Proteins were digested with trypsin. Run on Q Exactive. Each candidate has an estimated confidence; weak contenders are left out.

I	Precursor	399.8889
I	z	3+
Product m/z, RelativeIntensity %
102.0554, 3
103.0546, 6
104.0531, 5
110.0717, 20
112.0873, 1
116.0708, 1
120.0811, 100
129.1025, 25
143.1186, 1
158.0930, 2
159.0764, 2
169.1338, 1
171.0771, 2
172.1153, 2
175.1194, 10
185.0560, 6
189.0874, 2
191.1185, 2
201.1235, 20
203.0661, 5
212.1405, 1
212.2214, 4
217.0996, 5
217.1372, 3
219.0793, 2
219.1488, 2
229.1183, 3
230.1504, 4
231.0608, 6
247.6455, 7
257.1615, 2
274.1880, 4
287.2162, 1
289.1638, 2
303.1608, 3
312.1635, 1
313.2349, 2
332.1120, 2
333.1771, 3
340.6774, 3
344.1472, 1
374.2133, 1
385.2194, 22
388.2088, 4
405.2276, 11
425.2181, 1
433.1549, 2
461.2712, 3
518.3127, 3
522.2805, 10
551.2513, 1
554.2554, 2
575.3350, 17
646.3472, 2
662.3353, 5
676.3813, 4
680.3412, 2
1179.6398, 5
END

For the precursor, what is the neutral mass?
1196.645 Da [(m/z − 1.00728) × 3].

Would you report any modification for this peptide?
No modifications to list.

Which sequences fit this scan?
RIDHTGIMVR (confidence 0.99)

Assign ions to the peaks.
b3 385.2194, Imm-H 110.0717, y5 575.3350, y3 405.2276, b4 522.2805, y1 175.1194, b6-H2O 662.3353, Imm-M 104.0531, y6 676.3813, y2 274.1880, y4 518.3127, b5-H2O^2+ 303.1608, b6^2+ 340.6774, y2-NH3 257.1615, y1-NH3 158.0930, b6 680.3412, Imm-R-NH3 112.0873, b5^2+ 312.1635